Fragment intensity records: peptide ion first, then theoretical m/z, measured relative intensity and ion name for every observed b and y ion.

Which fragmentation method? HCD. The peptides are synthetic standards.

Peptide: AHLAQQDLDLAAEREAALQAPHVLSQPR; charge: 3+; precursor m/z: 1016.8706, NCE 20
[209.103] 999 (b2)
[322.187] 840 (b3)
[393.224] 485 (b4)
[521.283] 292 (b5)
[600.346] 221 (y5)
[649.342] 208 (b6)
[764.369] 214 (b7)
[933.526] 482 (y8)
[992.480] 467 (b9)
[1029.066] 412 (y19(2+))
[1058.543] 423 (b20(2+))
[1143.122] 238 (y21(2+))
[1200.635] 336 (y22(2+))
[1264.664] 464 (y23(2+))
[1325.191] 190 (b25(2+))
[1328.694] 402 (y24(2+))
[1364.212] 436 (y25(2+))
[1420.754] 335 (y26(2+))

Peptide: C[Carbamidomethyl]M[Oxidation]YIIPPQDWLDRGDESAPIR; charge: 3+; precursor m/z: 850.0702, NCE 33
[175.119] 211 (y1)
[288.203] 49 (y2)
[308.073] 305 (b2)
[471.137] 330 (b3)
[500.762] 35 (y9(2+))
[543.325] 56 (y5)
[584.221] 140 (b4)
[672.367] 181 (y6)
[707.857] 217 (y12(2+))
[829.400] 40 (y14(2+))
[877.926] 101 (y15(2+))
[926.453] 999 (y16(2+))
[982.995] 296 (y17(2+))
[1000.517] 64 (y9)
[1039.537] 146 (y18(2+))
[1121.069] 180 (y19(2+))

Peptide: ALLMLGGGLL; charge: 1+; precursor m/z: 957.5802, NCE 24
[185.128] 16 (b2)
[245.186] 15 (y2)
[298.213] 209 (b3)
[359.229] 15 (y4)
[416.250] 87 (y5)
[429.253] 466 (b4)
[529.334] 300 (y6)
[542.337] 349 (b5)
[599.359] 184 (b6)
[656.380] 263 (b7)
[660.375] 247 (y7)
[713.401] 921 (b8)
[773.459] 138 (y8)
[826.486] 999 (b9)
[886.543] 14 (y9)

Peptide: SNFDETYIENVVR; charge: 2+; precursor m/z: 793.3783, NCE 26
[175.119] 206 (y1)
[202.082] 845 (b2)
[274.187] 227 (y2)
[349.151] 181 (b3)
[487.299] 193 (y4)
[593.220] 173 (b5)
[616.341] 632 (y5)
[692.841] 317 (y11(2+))
[729.425] 730 (y6)
[892.489] 999 (y7)
[993.536] 957 (y8)
[1122.579] 482 (y9)
[1237.606] 483 (y10)
[1384.674] 236 (y11)

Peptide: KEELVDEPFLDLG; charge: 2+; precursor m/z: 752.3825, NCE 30
[189.123] 516 (y2)
[258.145] 66 (b2)
[304.150] 119 (y3)
[387.187] 83 (b3)
[417.234] 59 (y4)
[422.208] 55 (b7(2+))
[470.735] 200 (b8(2+))
[500.271] 209 (b4)
[544.269] 75 (b9(2+))
[564.303] 19 (y5)
[599.340] 610 (b5)
[600.811] 61 (b10(2+))
[658.324] 111 (b11(2+))
[661.356] 281 (y6)
[714.367] 351 (b6)
[714.866] 19 (b12(2+))
[790.398] 20 (y7)
[843.409] 999 (b7)
[940.462] 55 (b8)
[1087.531] 603 (b9)
[1200.615] 227 (b10)
[1315.642] 652 (b11)

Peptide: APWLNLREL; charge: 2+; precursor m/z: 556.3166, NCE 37
[132.102] 19 (y1)
[169.097] 176 (b2)
[355.176] 76 (b3)
[417.246] 68 (y3)
[468.261] 19 (b4)
[520.798] 78 (y8(2+))
[530.330] 114 (y4)
[644.373] 605 (y5)
[757.457] 999 (y6)
[943.536] 954 (y7)
[1040.589] 73 (y8)

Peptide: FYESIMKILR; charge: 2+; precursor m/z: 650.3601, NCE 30
[175.119] 171 (y1)
[288.203] 72 (y2)
[311.139] 434 (b2)
[330.715] 12 (y5(2+))
[401.287] 109 (y3)
[430.773] 188 (y7(2+))
[440.182] 114 (b3)
[495.294] 307 (y8(2+))
[527.214] 73 (b4)
[529.382] 202 (y4)
[576.826] 472 (y9(2+))
[660.423] 533 (y5)
[773.507] 220 (y6)
[860.539] 642 (y7)
[989.581] 999 (y8)
[1125.601] 44 (b9)
[1152.645] 148 (y9)

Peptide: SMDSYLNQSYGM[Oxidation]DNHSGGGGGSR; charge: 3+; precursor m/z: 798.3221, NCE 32
[175.119] 67 (y1)
[219.080] 628 (b2)
[319.172] 75 (y3)
[334.107] 523 (b3)
[376.194] 49 (y4)
[386.178] 77 (y9(2+))
[421.139] 299 (b4)
[433.215] 70 (y5)
[490.237] 232 (y6)
[500.713] 65 (y11(2+))
[547.258] 669 (y7)
[584.202] 82 (b5)
[602.742] 440 (y13(2+))
[634.290] 999 (y8)
[684.273] 336 (y14(2+))
[727.789] 710 (y15(2+))
[771.349] 360 (y9)
[791.819] 172 (y16(2+))
[848.840] 581 (y17(2+))
[885.392] 441 (y10)
[905.382] 352 (y18(2+))
[1000.419] 351 (y11)
[1087.943] 80 (y21(2+))
[1204.476] 201 (y13)
[1367.539] 97 (y14)
[1454.571] 103 (y15)